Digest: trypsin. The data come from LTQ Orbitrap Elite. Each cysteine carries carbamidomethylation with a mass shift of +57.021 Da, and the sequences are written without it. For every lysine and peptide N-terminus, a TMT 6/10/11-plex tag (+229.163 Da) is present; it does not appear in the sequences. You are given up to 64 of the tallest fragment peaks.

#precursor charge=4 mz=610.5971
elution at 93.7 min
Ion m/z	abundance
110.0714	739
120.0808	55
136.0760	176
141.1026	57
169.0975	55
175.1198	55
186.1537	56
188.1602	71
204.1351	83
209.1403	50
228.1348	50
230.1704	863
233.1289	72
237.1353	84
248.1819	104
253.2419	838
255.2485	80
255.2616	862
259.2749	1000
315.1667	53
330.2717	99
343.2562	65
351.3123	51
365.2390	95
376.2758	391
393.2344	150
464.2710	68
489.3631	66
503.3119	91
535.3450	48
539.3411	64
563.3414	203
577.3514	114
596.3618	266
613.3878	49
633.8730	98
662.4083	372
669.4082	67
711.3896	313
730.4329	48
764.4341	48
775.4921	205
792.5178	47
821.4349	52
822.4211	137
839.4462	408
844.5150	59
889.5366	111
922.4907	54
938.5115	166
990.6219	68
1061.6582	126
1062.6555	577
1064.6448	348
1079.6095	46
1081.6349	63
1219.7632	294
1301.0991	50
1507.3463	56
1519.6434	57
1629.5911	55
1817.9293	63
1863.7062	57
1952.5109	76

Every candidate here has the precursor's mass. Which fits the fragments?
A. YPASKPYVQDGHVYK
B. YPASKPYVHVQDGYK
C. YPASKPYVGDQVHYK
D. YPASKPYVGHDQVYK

YPASKPYVHVQDGYK, choice B. Matching b and y ions: 4 for A, 8 for B, 4 for C and 4 for D.

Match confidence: almost certain
Marked peaks: 376.2758: y1 | 539.3411: y2 | 596.3618: y3 | 711.3896: y4 | 839.4462: y5 | 938.5115: y6 | 393.2344: b1 | 503.3119: b5(2+) | 821.4349: y5-H2O | 822.4211: y5-NH3 | 365.2390: a1 | 613.3878: PASK internal | 110.0714: H immonium | 136.0760: Y immonium | 230.1704: whole tag